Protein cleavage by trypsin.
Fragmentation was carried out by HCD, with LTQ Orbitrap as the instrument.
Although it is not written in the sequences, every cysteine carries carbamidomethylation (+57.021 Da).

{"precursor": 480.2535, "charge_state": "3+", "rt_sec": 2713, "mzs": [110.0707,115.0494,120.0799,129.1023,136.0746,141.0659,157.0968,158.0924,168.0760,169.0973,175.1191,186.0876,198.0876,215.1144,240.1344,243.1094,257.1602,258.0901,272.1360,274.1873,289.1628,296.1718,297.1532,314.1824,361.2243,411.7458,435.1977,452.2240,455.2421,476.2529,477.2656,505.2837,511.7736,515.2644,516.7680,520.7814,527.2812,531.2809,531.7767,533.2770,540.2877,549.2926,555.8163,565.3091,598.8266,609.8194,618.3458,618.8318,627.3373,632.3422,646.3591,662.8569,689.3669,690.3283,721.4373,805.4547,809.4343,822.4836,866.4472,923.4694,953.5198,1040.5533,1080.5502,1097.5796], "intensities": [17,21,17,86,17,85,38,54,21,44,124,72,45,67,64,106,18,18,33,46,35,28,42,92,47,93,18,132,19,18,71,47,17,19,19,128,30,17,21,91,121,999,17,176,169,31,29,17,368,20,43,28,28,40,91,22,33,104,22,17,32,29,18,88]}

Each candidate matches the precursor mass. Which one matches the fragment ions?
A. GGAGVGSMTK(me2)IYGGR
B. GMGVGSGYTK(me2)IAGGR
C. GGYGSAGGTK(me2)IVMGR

A, which is GGAGVGSMTK(me2)IYGGR. Totals of matched b and y ions: 20 for A, 3 for B and 3 for C.

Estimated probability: 0.90
Peak identities: 115.0494 b2; 129.1023 internal-GV-28; 136.0746 immonium Y; 157.0968 internal-GV; 158.0924 a3; 168.0760 b3-18; 175.1191 y1; 186.0876 b3; 215.1144 y2-17; 243.1094 b4; 272.1360 y3-17; 289.1628 y3; 361.2243 y6^2; 411.7458 y7^2; 435.1977 y4-17; 452.2240 y4; 476.2529 internal-SMTK(me2); 477.2656 y8^2; 511.7736 y9-18^2; 520.7814 y9^2; 540.2877 y10-18^2; 549.2926 y10^2; 565.3091 y5; 598.8266 y11^2; 627.3373 y12^2; 662.8569 y13^2; 721.4373 y6; 805.4547 y7-17; 822.4836 y7; 953.5198 y8; 1040.5533 y9; 1080.5502 y10-17; 1097.5796 y10